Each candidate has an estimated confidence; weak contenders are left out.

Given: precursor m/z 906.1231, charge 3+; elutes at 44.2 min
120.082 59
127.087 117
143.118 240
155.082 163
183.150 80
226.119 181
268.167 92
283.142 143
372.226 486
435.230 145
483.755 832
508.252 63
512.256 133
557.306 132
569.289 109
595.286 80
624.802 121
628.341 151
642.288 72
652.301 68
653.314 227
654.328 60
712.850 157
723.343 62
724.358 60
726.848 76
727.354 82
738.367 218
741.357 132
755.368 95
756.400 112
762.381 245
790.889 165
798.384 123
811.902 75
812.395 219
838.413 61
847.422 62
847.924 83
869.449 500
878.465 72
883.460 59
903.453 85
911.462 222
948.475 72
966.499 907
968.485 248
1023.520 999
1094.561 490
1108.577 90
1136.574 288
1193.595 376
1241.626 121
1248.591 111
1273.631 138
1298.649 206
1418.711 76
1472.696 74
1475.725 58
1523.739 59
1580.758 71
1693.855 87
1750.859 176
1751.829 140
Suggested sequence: GIP(+15.99)GERGEVGPAGPQGFAGPP(+15.99)GAAGQPGAK
ID confidence: 50%
Alternative assignments: none in contention
Observed mass: 2715.347 Da
Peaks accounted for:
120.082: imm(F)
127.087: int. GP-CO
143.118: a2
155.082: int. GP
226.119: int. PQ
283.142: int. GPQ
372.226: y4
435.230: y10^2
483.755: y11^2
508.252: int. PAGPQG
557.306: y6
628.341: y7
642.288: int. P(+15.99)GERGE
738.367: b16^2
756.400: y9
762.381: y17^2
790.889: y18^2
811.902: b17^2
812.395: b8
838.413: b18-H2O^2
847.422: b18^2
847.924: b18^2 iso1
869.449: y10
883.460: a9
903.453: y21^2
911.462: b9
966.499: y11
968.485: b10
1023.520: y12
1094.561: y13
1108.577: a12
1136.574: b12
1193.595: b13
1241.626: y14
1273.631: y28^2
1298.649: y15
1418.711: b15
1475.725: b16
1693.855: b18
1750.859: b19

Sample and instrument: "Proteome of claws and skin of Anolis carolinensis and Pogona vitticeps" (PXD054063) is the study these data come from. The study covers Anolis carolinensis and Pogona vitticeps. The study tests whether genes linked to claws (hair keratin homologs and epidermal differentiation complex genes EDYM1 and EDCCs) are expressed as proteins in lizard claws. Claws or claw-bearing toes and skin of the green anole and bearded dragon were compared by shotgun proteomics. Conditions of this sample: material: back skin. The digest was prepared with trypsin. Instrument: Orbitrap Exploris 480 (fragmentation by HCD).